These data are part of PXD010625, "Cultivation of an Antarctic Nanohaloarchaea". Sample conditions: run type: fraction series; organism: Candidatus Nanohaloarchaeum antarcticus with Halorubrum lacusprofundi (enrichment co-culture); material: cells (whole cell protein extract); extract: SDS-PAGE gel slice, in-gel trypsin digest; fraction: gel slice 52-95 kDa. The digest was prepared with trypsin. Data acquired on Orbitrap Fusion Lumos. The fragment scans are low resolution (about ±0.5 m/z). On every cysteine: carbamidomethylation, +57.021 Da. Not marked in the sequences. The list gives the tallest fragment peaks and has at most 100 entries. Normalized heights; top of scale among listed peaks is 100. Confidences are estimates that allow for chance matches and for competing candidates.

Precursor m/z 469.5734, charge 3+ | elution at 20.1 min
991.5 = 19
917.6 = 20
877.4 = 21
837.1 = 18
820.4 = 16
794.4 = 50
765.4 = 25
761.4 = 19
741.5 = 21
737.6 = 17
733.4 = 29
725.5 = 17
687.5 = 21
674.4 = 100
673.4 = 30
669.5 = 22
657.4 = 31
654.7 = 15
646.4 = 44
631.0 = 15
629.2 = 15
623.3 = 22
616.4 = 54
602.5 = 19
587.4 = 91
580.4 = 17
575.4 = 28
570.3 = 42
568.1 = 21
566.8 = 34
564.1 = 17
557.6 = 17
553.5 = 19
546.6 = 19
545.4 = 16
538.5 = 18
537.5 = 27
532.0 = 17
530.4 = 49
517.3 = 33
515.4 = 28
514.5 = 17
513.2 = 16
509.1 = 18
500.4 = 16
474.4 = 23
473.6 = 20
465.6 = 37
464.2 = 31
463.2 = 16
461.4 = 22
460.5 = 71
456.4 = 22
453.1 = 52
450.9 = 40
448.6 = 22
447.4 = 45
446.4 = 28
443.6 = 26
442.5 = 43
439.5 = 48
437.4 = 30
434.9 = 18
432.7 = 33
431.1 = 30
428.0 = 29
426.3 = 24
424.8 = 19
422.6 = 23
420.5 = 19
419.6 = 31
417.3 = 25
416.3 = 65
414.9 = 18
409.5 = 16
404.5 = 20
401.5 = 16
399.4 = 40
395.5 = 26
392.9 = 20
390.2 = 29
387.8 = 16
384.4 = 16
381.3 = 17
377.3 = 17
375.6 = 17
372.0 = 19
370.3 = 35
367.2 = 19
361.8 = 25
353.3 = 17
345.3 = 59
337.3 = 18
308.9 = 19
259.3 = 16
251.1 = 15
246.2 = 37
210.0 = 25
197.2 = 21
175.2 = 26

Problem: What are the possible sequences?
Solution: KQLM[Oxidation]ESSGNAVAR - 0.99

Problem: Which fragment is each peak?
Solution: 674.4: y7, 587.4: y6, 416.3: y4, 345.3: y3, 530.4: y5, 439.5: b8++, 646.4: b5, 246.2: y2, 370.3: b3, 517.3: b4, 733.4: b6, 175.2: y1, 417.3: y4 iso1, 877.4: b8, 991.5: b9, 367.2: b6++, 761.4: y8, 532.0: b10++, 353.3: b3-NH3, 381.3: y8++, 820.4: b7, 259.3: b4++

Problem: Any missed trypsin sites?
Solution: Number missed: 1, directly after K1.

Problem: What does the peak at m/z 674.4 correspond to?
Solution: Assignment for m/z 674.4: y7, i.e. the last 7 residues (SGNAVAR), charge 1+.

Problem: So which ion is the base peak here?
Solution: The ion at m/z 674.4 is y7, corresponding to the last 7 residues (SGNAVAR), charge 1+.

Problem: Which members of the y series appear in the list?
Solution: y1, y2, y3, y4, y5, y6, y7 and y8.